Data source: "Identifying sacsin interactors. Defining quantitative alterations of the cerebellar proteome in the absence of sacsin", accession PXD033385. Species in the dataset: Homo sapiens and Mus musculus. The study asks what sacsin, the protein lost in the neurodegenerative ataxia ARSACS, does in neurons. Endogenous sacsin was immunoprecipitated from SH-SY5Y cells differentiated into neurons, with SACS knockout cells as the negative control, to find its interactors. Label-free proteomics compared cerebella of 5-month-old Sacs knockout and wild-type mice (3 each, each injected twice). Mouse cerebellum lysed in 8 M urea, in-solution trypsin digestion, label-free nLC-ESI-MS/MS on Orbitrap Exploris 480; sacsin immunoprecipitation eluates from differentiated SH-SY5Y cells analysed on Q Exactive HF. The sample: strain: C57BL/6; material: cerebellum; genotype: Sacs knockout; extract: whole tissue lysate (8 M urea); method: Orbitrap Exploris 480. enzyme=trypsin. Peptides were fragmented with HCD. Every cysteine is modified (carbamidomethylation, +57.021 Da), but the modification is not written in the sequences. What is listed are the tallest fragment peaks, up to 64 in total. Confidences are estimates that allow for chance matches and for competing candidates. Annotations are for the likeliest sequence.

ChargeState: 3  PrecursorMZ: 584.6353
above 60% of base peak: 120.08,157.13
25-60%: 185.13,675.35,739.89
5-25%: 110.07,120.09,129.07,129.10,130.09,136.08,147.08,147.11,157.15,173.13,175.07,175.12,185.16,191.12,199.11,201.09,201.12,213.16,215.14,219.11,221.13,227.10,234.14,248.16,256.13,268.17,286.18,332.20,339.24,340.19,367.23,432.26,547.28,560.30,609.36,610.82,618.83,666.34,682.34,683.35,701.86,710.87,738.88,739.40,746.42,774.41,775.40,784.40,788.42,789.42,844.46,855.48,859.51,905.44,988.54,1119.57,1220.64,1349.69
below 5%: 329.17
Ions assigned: 120.08 F immonium | 157.13 a2 | 185.13 b2 | 675.35 y11^2+ | 710.87 y12^2+ | 219.11 FA internal | 666.34 y11-H2O^2+ | 129.10 y1-H2O | 746.42 y6 | 191.12 FA-CO internal | 610.82 y10^2+ | 1220.64 y10 | 147.11 y1 | 1119.57 y9 | 988.54 y8 | 248.16 y2 | 784.40 y13^2+ | 859.51 y7 | 609.36 y5 | 1349.69 y11 | 130.09 y1-NH3 | 560.30 y9^2+ | 110.07 H immonium | 201.09 AE internal | 701.86 y12-H2O^2+ | 332.20 b3 | 215.14 LT internal
Likeliest peptide: ALFAETMELHTFLTK
Match probability: 90%
Mass error: -7.0 ppm; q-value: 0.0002; Neutral mass: 1750.884 Da; Stretches of unproven order: A1-L2, T11-L13